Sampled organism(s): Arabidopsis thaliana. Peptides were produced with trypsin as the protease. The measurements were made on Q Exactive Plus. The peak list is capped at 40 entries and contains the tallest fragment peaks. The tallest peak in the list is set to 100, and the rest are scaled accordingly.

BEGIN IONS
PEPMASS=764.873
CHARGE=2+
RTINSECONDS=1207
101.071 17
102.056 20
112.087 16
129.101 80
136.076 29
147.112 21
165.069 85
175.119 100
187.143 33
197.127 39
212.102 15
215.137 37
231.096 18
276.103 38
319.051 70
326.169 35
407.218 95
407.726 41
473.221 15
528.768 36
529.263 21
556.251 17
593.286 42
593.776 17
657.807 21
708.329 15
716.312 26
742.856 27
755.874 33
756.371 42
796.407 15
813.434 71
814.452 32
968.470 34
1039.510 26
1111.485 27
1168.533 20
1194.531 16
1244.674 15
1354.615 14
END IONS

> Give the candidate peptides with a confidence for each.
LTEEAGDYTAFRR, 99%

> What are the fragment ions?
  102.06 E immonium
  112.09 R-17 immonium
  136.08 Y immonium
  175.12 y1
  187.14 a2
  197.13 b2-18
  215.14 b2
  231.10 internal-TE
  326.17 b3-18
  407.22 y6^2
  473.22 b4
  528.77 y9^2
  593.29 y10^2
  657.81 y11^2
  708.33 y12^2
  716.31 b7
  755.87 p-18^2
  756.37 p-17^2
  796.41 y6-17
  813.43 y6
  968.47 y8-17
  1039.51 y9-17
  1168.53 y10-17
  1354.62 b12